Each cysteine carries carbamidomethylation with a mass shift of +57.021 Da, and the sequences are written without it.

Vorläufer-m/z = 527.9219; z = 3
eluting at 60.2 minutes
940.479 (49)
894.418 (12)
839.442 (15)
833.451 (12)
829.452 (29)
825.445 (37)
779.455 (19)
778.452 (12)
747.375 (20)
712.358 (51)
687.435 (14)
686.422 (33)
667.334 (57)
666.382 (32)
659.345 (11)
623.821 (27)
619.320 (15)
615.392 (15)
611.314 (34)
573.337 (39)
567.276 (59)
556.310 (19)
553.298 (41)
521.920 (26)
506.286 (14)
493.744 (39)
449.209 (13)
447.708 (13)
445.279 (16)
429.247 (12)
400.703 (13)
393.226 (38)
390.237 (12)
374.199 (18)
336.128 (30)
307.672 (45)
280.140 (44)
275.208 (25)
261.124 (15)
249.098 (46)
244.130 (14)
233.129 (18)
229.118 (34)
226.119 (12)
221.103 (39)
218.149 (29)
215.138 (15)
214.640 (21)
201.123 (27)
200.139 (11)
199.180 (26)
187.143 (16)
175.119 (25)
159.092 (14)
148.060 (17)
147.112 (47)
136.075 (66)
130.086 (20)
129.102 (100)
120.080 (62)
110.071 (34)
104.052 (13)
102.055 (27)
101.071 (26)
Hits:
  (-17.03)-QHSLFWADGEPRR	99%
Modifications: cyclisation to pyroglutamate on the N-terminus
Chemical formula: C71H100N22O20
Calculated monoisotopic mass: 1580.7484 Da
Error: -2.9 ppm
Bonds covered: 8 of 12
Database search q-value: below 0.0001
Organism: Bacteroides intestinalis
Order not shown by the fragments: Q1-H2, A7-D8, G9-E10, P11-R12
Interpreted peaks:
ion	m/z
y1+	175.119
y3++	214.640
y5++	307.672
y7++	400.703
y8++	493.744
y9++	567.276
y10++	623.821
y11++	667.334
b2+	249.098
b3+	336.128
b4+	449.209
a2+	221.103
p-H2O+++	521.920
immonium Q	101.071
immonium E	102.055
immonium H	110.071
immonium F	120.080
immonium W	159.092
Likely co-fragmented peptide: AAHLPEQM(+15.99)IQNIAK/3 at m/z 527.28, with y1+ 147.112, y2+ 218.149, b3+ 280.140, b4+ 393.226, y4+ 445.279, y5+ 573.337, b6+ 619.320, y6+ 686.422, b7+ 747.375, y7+ 833.451, b8+ 894.418

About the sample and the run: Digestion was done with trypsin. The instrument was Orbitrap Exploris 480, and the fragmentation method was HCD.